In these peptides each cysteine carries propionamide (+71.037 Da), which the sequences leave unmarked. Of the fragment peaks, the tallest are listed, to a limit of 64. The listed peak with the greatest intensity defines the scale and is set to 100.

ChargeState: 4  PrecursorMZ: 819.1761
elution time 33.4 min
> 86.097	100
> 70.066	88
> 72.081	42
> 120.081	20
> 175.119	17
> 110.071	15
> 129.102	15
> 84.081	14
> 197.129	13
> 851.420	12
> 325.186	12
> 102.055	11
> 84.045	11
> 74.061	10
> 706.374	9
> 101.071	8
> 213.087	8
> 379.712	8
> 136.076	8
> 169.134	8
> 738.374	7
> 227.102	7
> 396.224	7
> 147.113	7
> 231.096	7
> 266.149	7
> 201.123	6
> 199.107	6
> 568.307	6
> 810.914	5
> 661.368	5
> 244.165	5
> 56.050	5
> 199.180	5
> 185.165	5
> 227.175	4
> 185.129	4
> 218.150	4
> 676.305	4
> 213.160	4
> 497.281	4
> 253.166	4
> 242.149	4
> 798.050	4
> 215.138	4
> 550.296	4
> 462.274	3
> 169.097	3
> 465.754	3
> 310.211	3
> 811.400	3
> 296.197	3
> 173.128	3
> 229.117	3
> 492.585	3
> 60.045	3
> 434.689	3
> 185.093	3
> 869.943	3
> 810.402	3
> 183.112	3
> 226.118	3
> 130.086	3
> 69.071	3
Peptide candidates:
#1 TAPVQAPPAPVIVTETPEPAM(ox)TSGVYRPPGAR: possible
Peaks accounted for: y1+ at 175.119 | y14++ at 738.374 | y14+++ at 492.585 | y16++ at 851.420 | b6+ at 568.307 | y14-CH4SO++ at 706.374 | b6-H2O+ at 550.296 | a1+ at 74.061 | a3+ at 242.149 | int AP at 169.097 | int PV-CO at 169.134 | int VT-CO at 173.128 | int VT-H2O at 183.112 | int VI-CO at 185.165 | int PV at 197.129 | int TP at 199.107 | int VT at 201.123 | int TE-H2O at 213.087 | int VI at 213.160 | int PGA at 226.118 | int PE at 227.102 | int TE at 231.096 | int APP at 266.149 | int PVI at 310.211 | int PVQ at 325.186 | int APVQ at 396.224 | int PPAPV at 462.274 | S immonium at 60.045 | P immonium at 70.066 | V immonium at 72.081 | E-H2O immonium at 84.045 | L/I immonium at 86.097 | Q immonium at 101.071 | E immonium at 102.055 | Y immonium at 136.076

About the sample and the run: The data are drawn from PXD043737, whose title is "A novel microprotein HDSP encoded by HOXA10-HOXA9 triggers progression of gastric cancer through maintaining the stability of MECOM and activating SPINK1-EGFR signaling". The specimen is from Homo sapiens. Enzyme: trypsin. Peptides were fragmented with HCD and the spectra were recorded on Q Exactive HF.